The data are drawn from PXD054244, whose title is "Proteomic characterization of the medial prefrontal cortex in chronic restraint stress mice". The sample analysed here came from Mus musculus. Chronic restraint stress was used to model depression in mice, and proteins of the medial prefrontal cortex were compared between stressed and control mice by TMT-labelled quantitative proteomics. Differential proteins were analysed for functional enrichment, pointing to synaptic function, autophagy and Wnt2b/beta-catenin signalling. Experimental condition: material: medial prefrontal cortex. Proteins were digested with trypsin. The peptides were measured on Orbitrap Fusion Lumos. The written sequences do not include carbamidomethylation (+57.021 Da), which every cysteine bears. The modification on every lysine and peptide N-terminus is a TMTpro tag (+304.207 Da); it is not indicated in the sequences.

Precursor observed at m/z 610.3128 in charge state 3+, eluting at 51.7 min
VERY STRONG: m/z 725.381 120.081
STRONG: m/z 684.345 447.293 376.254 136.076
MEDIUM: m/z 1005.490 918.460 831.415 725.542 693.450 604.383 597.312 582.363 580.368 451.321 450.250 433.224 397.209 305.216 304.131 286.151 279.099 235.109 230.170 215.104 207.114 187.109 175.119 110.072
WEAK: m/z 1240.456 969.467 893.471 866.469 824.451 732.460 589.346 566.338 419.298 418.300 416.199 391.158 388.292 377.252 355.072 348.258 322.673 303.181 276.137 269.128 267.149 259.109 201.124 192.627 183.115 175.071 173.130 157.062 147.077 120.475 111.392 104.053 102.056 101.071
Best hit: AAYDVSSFSFFQR
Confidence in the match: confident
Other possibilities: none
PTMs: only the fixed ones; Chemical formula: C79[13C]7H122N18[15N]2O24; Precursor error: +2.7 ppm; Intensity explained: 75%; Bond coverage: 11 of 12; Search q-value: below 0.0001; Protein: Synaptobrevin homolog YKT6 (Ykt6, Q9CQW1); Residues: 21-33; Observed mass: 1827.917 Da; Residues whose order the peaks leave open: Y3-D4
Annotation: 101.071 [Q immonium] | 120.081 [F immonium] | 136.076 [Y immonium] | 147.077 [internal SS-CO] | 157.062 [internal SS-H2O] | 175.071 [internal SS] | 175.119 [y(1)] | 187.109 [internal VS] | 207.114 [internal AY-CO] | 215.104 [internal DV] | 235.109 [internal AY] | 276.137 [internal FQ] | 279.099 [internal YD] | 286.151 [y(2)-NH3] | 303.181 [y(2)] | 305.216 [intact tag] | 348.258 [a(1)] | 376.254 [b(1)] | 419.298 [a(2)] | 433.224 [y(3)-NH3] | 447.293 [b(2)] | 450.250 [y(3)] | 582.363 [a(3)] | 597.312 [y(4)] | 684.345 [y(5)] | 725.381 [b(4)] | 824.451 [b(5)] | 831.415 [y(6)] | 893.471 [b(6)-H2O] | 918.460 [y(7)] | 1005.490 [y(8)]